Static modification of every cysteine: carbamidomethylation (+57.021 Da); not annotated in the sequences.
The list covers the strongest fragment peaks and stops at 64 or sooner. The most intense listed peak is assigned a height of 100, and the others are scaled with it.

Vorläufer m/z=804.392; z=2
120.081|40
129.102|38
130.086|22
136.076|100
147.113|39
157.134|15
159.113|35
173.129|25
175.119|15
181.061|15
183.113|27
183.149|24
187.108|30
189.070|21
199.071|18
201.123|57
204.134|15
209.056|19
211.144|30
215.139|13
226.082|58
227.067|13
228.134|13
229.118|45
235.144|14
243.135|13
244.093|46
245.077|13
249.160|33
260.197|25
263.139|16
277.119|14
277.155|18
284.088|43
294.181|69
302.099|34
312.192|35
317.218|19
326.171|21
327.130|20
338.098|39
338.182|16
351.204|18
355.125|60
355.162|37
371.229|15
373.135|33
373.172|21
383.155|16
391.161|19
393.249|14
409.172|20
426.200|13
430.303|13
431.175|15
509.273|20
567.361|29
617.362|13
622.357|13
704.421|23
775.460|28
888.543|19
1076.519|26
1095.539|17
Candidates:
1. MGISAYDTFLSAFGK, 0.75
2. other, 0.25
Annotation:
120.081|40 (Imm-F)
129.102|38 (y1-H2O)
130.086|22 (y1-NH3)
136.076|100 (Imm-Y)
147.113|39 (y1)
157.134|15 (?)
159.113|35 (?)
173.129|25 (?)
175.119|15 (?)
181.061|15 (?)
183.113|27 (?)
183.149|24 (?)
187.108|30 (y2-NH3)
189.070|21 (b2)
199.071|18 (?)
201.123|57 (?)
204.134|15 (y2)
209.056|19 (?)
211.144|30 (?)
215.139|13 (?)
226.082|58 (?)
227.067|13 (?)
228.134|13 (?)
229.118|45 (?)
235.144|14 (?)
243.135|13 (?)
244.093|46 (?)
245.077|13 (?)
249.160|33 (?)
260.197|25 (?)
263.139|16 (?)
277.119|14 (?)
277.155|18 (?)
284.088|43 (?)
294.181|69 (?)
302.099|34 (?)
312.192|35 (?)
317.218|19 (?)
326.171|21 (?)
327.130|20 (?)
338.098|39 (?)
338.182|16 (?)
351.204|18 (y3)
355.125|60 (?)
355.162|37 (?)
371.229|15 (?)
373.135|33 (?)
373.172|21 (?)
383.155|16 (?)
391.161|19 (?)
393.249|14 (?)
409.172|20 (?)
426.200|13 (?)
430.303|13 (?)
431.175|15 (?)
509.273|20 (y5)
567.361|29 (?)
617.362|13 (?)
622.357|13 (y6)
704.421|23 (?)
775.460|28 (?)
888.543|19 (?)
1076.519|26 (?)
1095.539|17 (?)

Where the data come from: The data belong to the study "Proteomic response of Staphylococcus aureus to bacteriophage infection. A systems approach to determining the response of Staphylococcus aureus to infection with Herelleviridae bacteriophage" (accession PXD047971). Biological source: Staphylococcus aureus. Conditions of this sample: strain: SA191REV (sequence type 239); material: cells; medium: LB. Cleavage enzyme: trypsin. Mass spectrometer used: Q Exactive HF.